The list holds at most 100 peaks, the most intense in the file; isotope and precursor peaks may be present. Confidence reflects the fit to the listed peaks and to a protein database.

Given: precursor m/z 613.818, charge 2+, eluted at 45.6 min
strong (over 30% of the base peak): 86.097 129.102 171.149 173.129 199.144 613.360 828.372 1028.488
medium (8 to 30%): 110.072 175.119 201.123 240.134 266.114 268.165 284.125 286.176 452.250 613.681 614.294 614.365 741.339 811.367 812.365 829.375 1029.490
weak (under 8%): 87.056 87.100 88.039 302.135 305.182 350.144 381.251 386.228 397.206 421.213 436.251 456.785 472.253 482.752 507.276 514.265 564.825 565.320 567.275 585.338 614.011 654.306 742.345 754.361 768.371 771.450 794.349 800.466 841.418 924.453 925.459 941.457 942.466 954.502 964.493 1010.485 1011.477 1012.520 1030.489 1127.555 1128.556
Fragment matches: {"86.10": "imm(L/I)", "87.10": "imm(L/I) isotope", "88.04": "imm(D)", "129.10": "y1-H2O", "171.15": "a2", "199.14": "b2", "201.12": "y2-NH3", "268.17": "b3-H2O", "286.18": "b3", "305.18": "y3", "381.25": "b4-H2O", "452.25": "y4", "567.28": "y5", "654.31": "y6", "741.34": "y7", "742.35": "y7 isotope", "828.37": "y8", "829.38": "y8 isotope", "941.46": "y9", "942.47": "y9 isotope", "1010.49": "y10-H2O", "1028.49": "y10", "1029.49": "y10 isotope", "1030.49": "y10 2nd isotope", "1127.56": "y11", "1128.56": "y11 isotope"}
Rank 1: VVSISSSDFSAK
Confidence: very high
Mods: none; Monoisotopic mass: 1225.6190 Da; Matched intensity: 55%; Cleavages seen: 9 of 11; Source protein: Protein TASOR (Tasor, Q69ZR9); Residues: 1076-1087; Species: Mus musculus

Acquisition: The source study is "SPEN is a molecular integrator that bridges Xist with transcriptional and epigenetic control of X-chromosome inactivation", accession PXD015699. The analysed material came from Mus musculus. Peptides were produced with trypsin as the protease. MS/MS on Q Exactive HF-X, fragmentation by HCD.